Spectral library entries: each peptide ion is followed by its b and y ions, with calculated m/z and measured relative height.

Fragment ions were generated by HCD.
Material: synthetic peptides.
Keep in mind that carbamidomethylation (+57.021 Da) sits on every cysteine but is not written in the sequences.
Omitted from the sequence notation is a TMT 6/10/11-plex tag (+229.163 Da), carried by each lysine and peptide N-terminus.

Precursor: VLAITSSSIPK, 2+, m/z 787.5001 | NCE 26
329.2386:22 [b1]
376.2757:4 [y1]
442.3227:20 [b2]
473.3285:100 [y2]
513.3598:27 [b3]
586.4125:7 [y3]
626.4438:31 [b4]
673.4446:8 [y4]
727.4915:14 [b5]
760.4766:9 [y5]
814.5236:7 [b6]
847.5087:15 [y6]
901.5556:7 [b7]
948.5563:29 [y7]
988.5876:12 [b8]
1061.6404:14 [y8]
1101.6716:21 [b9]
1132.6775:14 [y9]
1245.7616:15 [y10]

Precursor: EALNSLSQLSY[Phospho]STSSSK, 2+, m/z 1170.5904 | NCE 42
359.2128:100 [b1]
376.2757:50 [y1]
430.2499:98 [b2]
463.3078:30 [y2]
543.3340:56 [b3]
550.3398:26 [y3]
637.3718:28 [y4]
657.3769:62 [b4]
738.4195:16 [y5]
744.4089:61 [b5]
825.4515:20 [y6]
857.4930:19 [b6]
944.5250:19 [b7]
1068.4812:3 [y7]
1072.5836:16 [b8]
1155.5132:10 [y8]
1185.6677:5 [b9]
1268.5973:6 [y9]
1272.6997:3 [b10]

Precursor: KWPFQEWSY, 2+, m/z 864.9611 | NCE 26
269.1132:4 [y2]
455.1925:5 [y3]
509.3179:8 [b4^2]
573.3472:19 [b5^2]
584.2351:1 [y4]
587.4281:20 [b1]
637.8685:88 [b6^2]
712.2937:2 [y5]
730.9082:100 [b7^2]
773.5074:19 [b2]
774.4242:92 [b8^2]
956.4149:10 [y7]
1017.6286:4 [b4]
1142.4941:7 [y8]
1145.6871:5 [b5]
1274.7297:5 [b6]

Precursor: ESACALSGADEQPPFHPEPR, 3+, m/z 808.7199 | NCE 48
175.1190:28 [y1]
272.1717:100 [y2]
318.1666:5 [y5^2]
359.2128:31 [b1]
401.2143:2 [y3]
440.2272:2 [y7^2]
446.2448:35 [b2]
488.7536:1 [y8^2]
498.2671:50 [y4]
517.2819:54 [b3]
617.3042:1 [y10^2]
635.3260:11 [y5]
677.3126:100 [b4]
748.3497:81 [b5]
782.3944:6 [y6]
861.4338:19 [b6]
879.4471:19 [y7]
948.4658:7 [b7]
976.4999:18 [y8]
1005.4872:6 [b8]
1076.5244:2 [b9]
1191.5513:5 [b10]
1320.5939:1 [b11]

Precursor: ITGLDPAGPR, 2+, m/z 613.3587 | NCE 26
343.2543:7 [b1]
444.3019:2 [b2]
497.2831:100 [y5]
729.4344:90 [b5]
782.4155:1 [y8]
883.4632:5 [y9]
897.5243:2 [b7]
954.5458:2 [b8]

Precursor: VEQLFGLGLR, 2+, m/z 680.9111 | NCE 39
175.1190:100 [y1]
329.2386:53 [b1]
345.2245:12 [y3]
458.2812:47 [b2]
515.3300:18 [y5]
586.3398:59 [b3]
662.3984:24 [y6]
699.4238:53 [b4]
775.4825:12 [y7]
846.4922:18 [b5]
903.5411:59 [y8]
1016.5978:12 [b7]
1032.5836:29 [y9]
1073.6193:18 [b8]
1186.7034:12 [b9]

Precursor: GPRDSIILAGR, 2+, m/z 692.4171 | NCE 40
175.1190:100 [y1]
232.1404:17 [y2]
287.1917:26 [b1]
303.1775:14 [y3]
371.7059:26 [b5^2]
416.2616:14 [y4]
428.2479:18 [b6^2]
484.7899:45 [b7^2]
529.3456:11 [y5]
540.3455:12 [b3]
541.3320:35 [b8^2]
549.3250:5 [y10^2]
576.8505:11 [b9^2]
642.4297:8 [y6]
655.3725:18 [b4]
729.4617:47 [y7]
742.4045:6 [b5]
844.4887:14 [y8]
855.4886:15 [b6]
968.5726:17 [b7]
1081.6567:9 [b8]
1152.6938:3 [b9]

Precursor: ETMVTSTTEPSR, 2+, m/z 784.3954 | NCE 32
175.1190:20 [y1]
359.2037:100 [y3]
460.2605:19 [b2]
488.2463:5 [y4]
589.2940:4 [y5]
591.3010:26 [b3]
690.3694:34 [b4]
777.3737:11 [y7]
791.4171:17 [b5]
878.4214:30 [y8]
977.4898:17 [y9]
979.4968:7 [b7]
1080.5444:9 [b8]
1108.5303:17 [y10]
1209.5870:80 [b9]
1393.6719:7 [b11]

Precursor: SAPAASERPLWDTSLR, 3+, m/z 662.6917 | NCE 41
175.1190:77 [y1]
288.2030:6 [y2]
317.2022:38 [b1]
375.2350:6 [y3]
388.2393:57 [b2]
476.2827:100 [y4]
485.2921:2 [b3]
494.2665:1 [y8^2]
500.2747:18 [b8^2]
556.3292:45 [b4]
572.3171:8 [y9^2]
591.3097:14 [y5]
605.3431:10 [b10^2]
627.3663:30 [b5]
680.3544:2 [y11^2]
698.3828:9 [b11^2]
714.3984:16 [b6]
751.3915:2 [y13^2]
755.8962:52 [b12^2]
777.3890:23 [y6]
799.9179:16 [y14^2]
806.4200:8 [b13^2]
835.4365:8 [y15^2]
843.4410:14 [b7]
849.9361:9 [b14^2]
890.4730:12 [y7]
906.4781:11 [b15^2]
987.5258:58 [y8]

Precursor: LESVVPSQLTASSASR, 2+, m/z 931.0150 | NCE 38
175.1190:34 [y1]
262.1510:4 [y2]
333.1881:6 [y3]
343.2543:51 [b1]
420.2201:7 [y4]
472.2969:61 [b2]
507.2521:5 [y5]
559.3289:85 [b3]
578.2892:11 [y6]
658.3973:100 [b4]
679.3369:9 [y7]
757.4657:93 [b5]
792.4210:6 [y8]
920.4796:5 [y9]
941.5505:5 [b7]
1007.5116:4 [y10]
1069.6091:7 [b8]
1104.5643:67 [y11]
1203.6328:19 [y12]
1302.7012:6 [y13]
1389.7333:10 [y14]
1518.7759:6 [y15]

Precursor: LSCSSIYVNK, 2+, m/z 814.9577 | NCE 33
343.2543:100 [b1]
376.2757:61 [y1]
430.2863:39 [b2]
490.3187:83 [y2]
589.3871:57 [y3]
590.3170:20 [b3]
677.3490:27 [b4]
752.4504:86 [y4]
764.3810:60 [b5]
865.5345:26 [y5]
877.4651:79 [b6]
952.5665:20 [y6]
1039.5985:21 [y7]
1040.5284:71 [b7]
1139.5968:55 [b8]
1199.6292:18 [y8]
1253.6398:19 [b9]
1286.6613:67 [y9]